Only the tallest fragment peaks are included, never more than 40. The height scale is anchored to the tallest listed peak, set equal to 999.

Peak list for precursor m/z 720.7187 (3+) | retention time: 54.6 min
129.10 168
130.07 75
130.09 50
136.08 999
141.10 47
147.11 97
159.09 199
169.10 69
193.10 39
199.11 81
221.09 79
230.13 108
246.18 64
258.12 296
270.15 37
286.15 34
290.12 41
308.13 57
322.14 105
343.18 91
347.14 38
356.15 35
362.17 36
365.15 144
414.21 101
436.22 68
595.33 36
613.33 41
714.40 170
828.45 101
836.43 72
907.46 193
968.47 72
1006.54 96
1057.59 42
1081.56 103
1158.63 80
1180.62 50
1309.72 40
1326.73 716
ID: SGYGVWAIPATTKNPEEIVK
Confidence: 0.90
Chemical formula: C99H154N24O30 | Matched intensity: 80% | Backbone bonds with an ion: 9 of 19 | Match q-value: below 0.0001 | From protein: ABC transporter, solute-binding protein (FUT82_03370, A0A0B7GUR3) | Position in protein: 364-383 | Order not shown by the fragments: S1-Y3, V5-I8, P9-A10, T12-K13, P15-I18
Peak annotations: 136.08 Imm-Y; 1326.73 y12; 258.12 WA internal; 159.09 Imm-W; 714.40 y6; 129.10 y1-H2O; 365.15 b4; 230.13 WA-CO internal; 414.21 GVWA internal; 828.45 y7; 147.11 y1; 343.18 GVW internal; 1158.63 y10; 221.09 GY internal; 169.10 PA internal; 246.18 y2; 308.13 b3; 130.09 y1-NH3; 141.10 PA-CO internal; 1057.59 y9; 290.12 b3-H2O; 613.33 PATTKN internal; 1309.72 y12-NH3; 193.10 GY-CO internal; 347.14 b4-H2O; 270.15 PAT internal; 356.15 PEE internal; 286.15 VW internal
Further peaks fit a co-eluting peptide: SAYLVAAENAIYR (2+, m/z 720.88): 322.14 b3; 836.43 y7; 907.46 y8; 1006.54 y9

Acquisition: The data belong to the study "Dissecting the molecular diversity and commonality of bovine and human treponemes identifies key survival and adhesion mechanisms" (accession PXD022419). Sample conditions: material: cell pellet. Proteins were proteolysed with trypsin. Instrument | Q Exactive.